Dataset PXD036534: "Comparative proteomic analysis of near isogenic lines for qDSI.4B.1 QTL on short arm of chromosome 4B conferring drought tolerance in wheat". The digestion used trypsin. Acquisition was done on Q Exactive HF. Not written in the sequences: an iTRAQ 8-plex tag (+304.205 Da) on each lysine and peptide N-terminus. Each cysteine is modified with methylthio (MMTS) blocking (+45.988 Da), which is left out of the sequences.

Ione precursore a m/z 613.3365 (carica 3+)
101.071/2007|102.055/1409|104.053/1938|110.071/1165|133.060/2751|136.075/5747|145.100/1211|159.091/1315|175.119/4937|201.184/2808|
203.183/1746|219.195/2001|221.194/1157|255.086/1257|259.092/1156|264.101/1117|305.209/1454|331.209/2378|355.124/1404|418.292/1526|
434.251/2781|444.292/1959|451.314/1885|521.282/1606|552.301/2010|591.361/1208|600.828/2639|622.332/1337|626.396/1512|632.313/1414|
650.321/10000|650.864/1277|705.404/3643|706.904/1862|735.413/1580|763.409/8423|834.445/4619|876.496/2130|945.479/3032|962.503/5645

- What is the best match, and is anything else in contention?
  ESELIQENFLGVR (confidence 0.99)

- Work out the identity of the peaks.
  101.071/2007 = immonium Q|102.055/1409 = immonium E|104.053/1938 = none|110.071/1165 = none|133.060/2751 = none|136.075/5747 = none|145.100/1211 = none|159.091/1315 = none|175.119/4937 = y1|201.184/2808 = none|
203.183/1746 = none|219.195/2001 = none|221.194/1157 = none|255.086/1257 = none|259.092/1156 = none|264.101/1117 = none|305.209/1454 = none|331.209/2378 = y3|355.124/1404 = none|418.292/1526 = none|
434.251/2781 = b1|444.292/1959 = y4|451.314/1885 = none|521.282/1606 = b2|552.301/2010 = none|591.361/1208 = y5|600.828/2639 = none|622.332/1337 = a3|626.396/1512 = none|632.313/1414 = b3-H2O|
650.321/10000 = b3|650.864/1277 = none|705.404/3643 = y6|706.904/1862 = none|735.413/1580 = a4|763.409/8423 = b4|834.445/4619 = y7|876.496/2130 = b5|945.479/3032 = y8-NH3|962.503/5645 = y8

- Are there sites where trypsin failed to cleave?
  There are none.

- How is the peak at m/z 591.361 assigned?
  At m/z 591.361 the ion is y5, which denotes the last 5 residues (FLGVR), charge 1+.